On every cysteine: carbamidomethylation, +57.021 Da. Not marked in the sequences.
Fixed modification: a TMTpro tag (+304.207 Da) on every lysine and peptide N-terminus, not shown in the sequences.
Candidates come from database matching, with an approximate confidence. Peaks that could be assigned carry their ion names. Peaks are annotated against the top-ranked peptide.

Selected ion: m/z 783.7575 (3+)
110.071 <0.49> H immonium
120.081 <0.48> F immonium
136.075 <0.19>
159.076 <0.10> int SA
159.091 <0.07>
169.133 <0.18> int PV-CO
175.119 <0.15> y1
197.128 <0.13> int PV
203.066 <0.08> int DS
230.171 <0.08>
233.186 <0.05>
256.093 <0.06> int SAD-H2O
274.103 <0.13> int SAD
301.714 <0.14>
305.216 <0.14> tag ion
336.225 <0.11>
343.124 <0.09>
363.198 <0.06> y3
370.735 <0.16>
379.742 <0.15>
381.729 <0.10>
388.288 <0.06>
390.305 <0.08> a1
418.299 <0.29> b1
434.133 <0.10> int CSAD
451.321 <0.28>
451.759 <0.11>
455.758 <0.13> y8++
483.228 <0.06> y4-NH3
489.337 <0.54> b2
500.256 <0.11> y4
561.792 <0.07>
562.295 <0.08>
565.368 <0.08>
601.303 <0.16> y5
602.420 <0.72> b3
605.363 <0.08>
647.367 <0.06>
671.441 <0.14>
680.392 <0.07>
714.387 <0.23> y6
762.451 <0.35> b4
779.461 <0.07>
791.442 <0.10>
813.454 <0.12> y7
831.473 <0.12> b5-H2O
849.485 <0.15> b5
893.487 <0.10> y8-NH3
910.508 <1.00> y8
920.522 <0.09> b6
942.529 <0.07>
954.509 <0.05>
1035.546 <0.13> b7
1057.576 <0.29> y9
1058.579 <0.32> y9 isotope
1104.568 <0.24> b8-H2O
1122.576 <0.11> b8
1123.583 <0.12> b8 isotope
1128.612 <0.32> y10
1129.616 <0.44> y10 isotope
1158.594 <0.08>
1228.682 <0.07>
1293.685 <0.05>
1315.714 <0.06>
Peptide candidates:
1. LALCSADSVAFPVLTHSTR, firm
Modified residues: only the fixed ones | Formula: C97[13C]7H170N26[15N]2O31S | Calculated mass: 2348.2483 Da | Mass error: +1.0 ppm | Matched intensity: 75% | Taxon: Homo sapiens | Measured neutral mass: 2348.251 Da | Order taken from the database: S17-T18

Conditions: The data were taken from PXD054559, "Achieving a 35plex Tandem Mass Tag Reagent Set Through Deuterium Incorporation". Biological source: Homo sapiens. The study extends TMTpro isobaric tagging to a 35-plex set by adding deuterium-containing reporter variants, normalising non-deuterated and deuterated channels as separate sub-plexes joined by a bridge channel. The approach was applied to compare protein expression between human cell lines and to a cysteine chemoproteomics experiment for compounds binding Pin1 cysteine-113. Conditions of this sample: material: cells. Proteolysis: trypsin. Frag. method: HCD.